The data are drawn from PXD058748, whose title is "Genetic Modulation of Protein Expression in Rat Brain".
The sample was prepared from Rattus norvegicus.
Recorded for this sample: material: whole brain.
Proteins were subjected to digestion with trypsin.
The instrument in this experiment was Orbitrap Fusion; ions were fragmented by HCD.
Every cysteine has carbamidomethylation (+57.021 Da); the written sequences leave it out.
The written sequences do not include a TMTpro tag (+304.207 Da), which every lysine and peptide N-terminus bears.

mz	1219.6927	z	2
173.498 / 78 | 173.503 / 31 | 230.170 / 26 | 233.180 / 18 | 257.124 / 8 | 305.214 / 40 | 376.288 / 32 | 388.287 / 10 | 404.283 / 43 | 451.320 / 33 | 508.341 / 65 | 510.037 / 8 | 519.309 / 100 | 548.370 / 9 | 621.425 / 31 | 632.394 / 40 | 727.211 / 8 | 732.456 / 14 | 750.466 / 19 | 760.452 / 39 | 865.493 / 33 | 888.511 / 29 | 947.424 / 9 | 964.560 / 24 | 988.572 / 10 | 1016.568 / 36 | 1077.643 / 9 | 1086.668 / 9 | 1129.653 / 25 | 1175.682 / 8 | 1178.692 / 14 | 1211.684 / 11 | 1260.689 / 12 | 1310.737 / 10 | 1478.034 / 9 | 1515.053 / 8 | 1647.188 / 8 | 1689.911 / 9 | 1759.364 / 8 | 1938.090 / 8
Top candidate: VDLQQQIMTIVDELGK
Certainty: very strong
Mods: only the fixed ones; Elemental formula: C95[13C]14H186N22[15N]4O33S; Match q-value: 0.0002; Order not fixed by the main ion series: none
Fragment annotation:
| m/z | ion |
|---|---|
| 257.124 | internal-QQ |
| 305.214 | whole tag |
| 376.288 | a1 |
| 404.283 | b1 |
| 451.320 | y1 |
| 508.341 | y2 |
| 519.309 | b2 |
| 621.425 | y3 |
| 632.394 | b3 |
| 732.456 | y4-H2O |
| 750.466 | y4 |
| 760.452 | b4 |
| 865.493 | y5 |
| 888.511 | b5 |
| 964.560 | y6 |
| 988.572 | a6 |
| 1016.568 | b6 |
| 1077.643 | y7 |
| 1129.653 | b7 |
| 1178.692 | y8 |
| 1260.689 | b8 |